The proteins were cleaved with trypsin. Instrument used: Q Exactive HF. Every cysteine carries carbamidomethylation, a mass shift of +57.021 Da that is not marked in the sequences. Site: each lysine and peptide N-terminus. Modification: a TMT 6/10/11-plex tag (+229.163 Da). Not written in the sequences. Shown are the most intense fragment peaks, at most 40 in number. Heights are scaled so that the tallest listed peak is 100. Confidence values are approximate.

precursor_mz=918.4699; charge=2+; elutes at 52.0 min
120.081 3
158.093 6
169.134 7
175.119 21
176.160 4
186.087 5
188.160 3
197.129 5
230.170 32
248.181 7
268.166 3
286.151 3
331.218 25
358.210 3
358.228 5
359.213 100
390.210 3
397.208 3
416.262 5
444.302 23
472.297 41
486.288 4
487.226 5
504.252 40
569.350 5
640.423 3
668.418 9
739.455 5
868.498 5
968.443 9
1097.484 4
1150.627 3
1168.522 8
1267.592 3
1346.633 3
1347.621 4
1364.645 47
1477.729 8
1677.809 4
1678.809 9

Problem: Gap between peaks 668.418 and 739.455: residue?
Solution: That is a gap of 71.037, so it matches alanine (A) (residue mass 71.037).

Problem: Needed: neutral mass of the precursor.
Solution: 1834.925 Da, found by subtracting 1.00728 from the m/z and multiplying the difference by 2.

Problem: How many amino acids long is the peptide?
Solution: A total of 14 residues.

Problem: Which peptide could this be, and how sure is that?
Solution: EIPVAETTFDNSQR, 99%

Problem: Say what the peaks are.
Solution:
- 120.081: F immonium
- 158.093: y1-NH3
- 169.134: PV-CO internal
- 175.119: y1
- 197.129: PV internal
- 230.170: cleaved tag
- 268.166: PVA internal
- 286.151: y2-NH3
- 331.218: a1
- 359.213: b1
- 390.210: y3
- 397.208: PVAE internal
- 444.302: a2
- 472.297: b2
- 487.226: y4-NH3
- 504.252: y4
- 569.350: b3
- 640.423: a4
- 668.418: b4
- 739.455: b5
- 868.498: b6
- 968.443: y8
- 1097.484: y9
- 1168.522: y10
- 1267.592: y11
- 1346.633: y12-H2O
- 1347.621: y12-NH3
- 1364.645: y12
- 1477.729: y13

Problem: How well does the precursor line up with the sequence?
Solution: The deviation from the calculated m/z of 918.4705 is -0.6 ppm.